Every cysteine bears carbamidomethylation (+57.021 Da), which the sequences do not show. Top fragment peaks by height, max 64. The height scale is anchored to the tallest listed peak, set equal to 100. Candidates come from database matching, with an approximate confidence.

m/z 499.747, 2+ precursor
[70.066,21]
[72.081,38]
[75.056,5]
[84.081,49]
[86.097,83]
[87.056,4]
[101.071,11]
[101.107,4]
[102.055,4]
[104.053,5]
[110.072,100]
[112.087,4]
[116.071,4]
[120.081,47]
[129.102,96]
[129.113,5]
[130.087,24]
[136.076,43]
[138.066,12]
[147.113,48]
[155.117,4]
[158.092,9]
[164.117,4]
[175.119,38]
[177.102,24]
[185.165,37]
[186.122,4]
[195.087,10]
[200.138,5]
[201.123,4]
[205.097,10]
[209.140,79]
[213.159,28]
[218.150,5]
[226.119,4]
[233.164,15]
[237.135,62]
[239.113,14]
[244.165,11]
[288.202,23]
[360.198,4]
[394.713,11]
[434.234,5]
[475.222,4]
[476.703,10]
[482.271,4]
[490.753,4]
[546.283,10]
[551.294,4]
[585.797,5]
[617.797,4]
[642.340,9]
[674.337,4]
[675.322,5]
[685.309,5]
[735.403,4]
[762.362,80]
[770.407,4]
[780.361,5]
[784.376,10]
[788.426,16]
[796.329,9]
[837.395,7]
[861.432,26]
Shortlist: {"HVSEEELR": "99%"}
Molecular formula: C41H67N13O16
Calculated monoisotopic mass: 997.4829 Da
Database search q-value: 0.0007
Order taken from the database: none
Peak annotations:
ion	m/z
H immonium	110.072
L/I immonium	86.097
y6	762.362
a2	209.140
b2	237.135
V immonium	72.081
y1	175.119
y7	861.432
y2	288.202
y4	546.283
y1-NH3	158.092
y5	675.322
R immonium	129.113
E immonium	102.055
R-NH3 immonium	112.087

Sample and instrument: The enzyme used for digestion was trypsin.